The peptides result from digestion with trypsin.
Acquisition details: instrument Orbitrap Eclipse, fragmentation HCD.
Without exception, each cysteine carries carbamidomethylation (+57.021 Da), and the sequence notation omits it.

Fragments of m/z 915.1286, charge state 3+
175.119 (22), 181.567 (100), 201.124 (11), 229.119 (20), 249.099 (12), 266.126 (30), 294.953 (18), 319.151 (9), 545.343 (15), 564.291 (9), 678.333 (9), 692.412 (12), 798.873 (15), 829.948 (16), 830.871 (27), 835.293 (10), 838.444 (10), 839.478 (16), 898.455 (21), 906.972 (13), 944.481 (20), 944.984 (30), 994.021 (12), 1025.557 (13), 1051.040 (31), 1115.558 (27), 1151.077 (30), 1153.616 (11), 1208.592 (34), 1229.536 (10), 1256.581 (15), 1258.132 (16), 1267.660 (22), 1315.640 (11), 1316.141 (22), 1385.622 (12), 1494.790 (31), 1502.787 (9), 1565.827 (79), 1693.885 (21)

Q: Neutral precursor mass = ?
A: 2742.364 Da, obtained as 3 × (m/z − 1.00728).

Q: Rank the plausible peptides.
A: IDVDAENVNDRPLFQSVEK[Acetyl]VEER (confidence 0.99)

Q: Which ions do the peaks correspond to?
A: 1208.592 y20^2+, 1051.040 y17^2+, 1151.077 y19^2+, 944.984 y15^2+ iso1, 1115.558 y18^2+, 1316.141 y22^2+ iso1, 175.119 y1, 229.119 b2, 944.481 y15^2+, 829.948 y13^2+, 1258.132 y21^2+, 994.021 y16^2+, 1315.640 y22^2+, 201.124 a2, 1502.787 y12, 564.291 y9-H2O^2+

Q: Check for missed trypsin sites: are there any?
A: The peptide contains none.

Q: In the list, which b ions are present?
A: b2.

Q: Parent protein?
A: Golgi apyrase (YND1, P40009), residues 415 to 437.

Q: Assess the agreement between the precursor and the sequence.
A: Calculation gives m/z 915.1226, hence an error of +6.5 ppm.